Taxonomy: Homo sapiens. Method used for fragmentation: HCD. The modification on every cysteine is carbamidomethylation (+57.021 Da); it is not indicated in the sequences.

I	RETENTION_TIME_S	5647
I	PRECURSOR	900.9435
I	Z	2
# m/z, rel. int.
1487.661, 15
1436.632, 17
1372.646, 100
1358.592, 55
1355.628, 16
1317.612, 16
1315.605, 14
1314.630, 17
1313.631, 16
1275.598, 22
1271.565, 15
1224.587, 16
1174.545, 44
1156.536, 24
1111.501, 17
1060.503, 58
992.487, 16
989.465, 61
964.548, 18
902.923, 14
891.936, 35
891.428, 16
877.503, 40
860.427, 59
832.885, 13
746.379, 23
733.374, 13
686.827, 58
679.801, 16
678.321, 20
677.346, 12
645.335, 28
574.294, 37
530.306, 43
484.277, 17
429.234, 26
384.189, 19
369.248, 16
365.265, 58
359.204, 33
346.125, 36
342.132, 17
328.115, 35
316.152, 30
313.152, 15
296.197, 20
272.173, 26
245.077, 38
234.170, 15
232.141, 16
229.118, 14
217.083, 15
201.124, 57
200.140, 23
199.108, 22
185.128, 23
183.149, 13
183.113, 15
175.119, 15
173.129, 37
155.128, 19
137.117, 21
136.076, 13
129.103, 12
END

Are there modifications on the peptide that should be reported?
Negative.

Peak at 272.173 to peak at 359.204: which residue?
Gap 87.031: serine (S), residue mass 87.032.

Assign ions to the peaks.
ion	m/z
a2	173.129
y1	175.119
b2-H2O	183.113
int PT	199.108
b2	201.124
int LD	229.118
y2	272.173
b3-H2O	296.197
int PTN	313.152
int SLD	316.152
y3	359.204
int PTNA	384.189
b4	429.234
y5	574.294
y6	645.335
y13-NH3++	678.321
y13++	686.827
y7	746.379
y8	860.427
p-H2O++	891.936
y9	989.465
y10	1060.503
b11	1156.536
y11	1174.545
y12	1275.598
b13	1314.630
y13-NH3	1355.628
y13	1372.646
y14	1487.661

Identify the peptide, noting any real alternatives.
LSLDPTNAENTASQSPR
Probability: 99%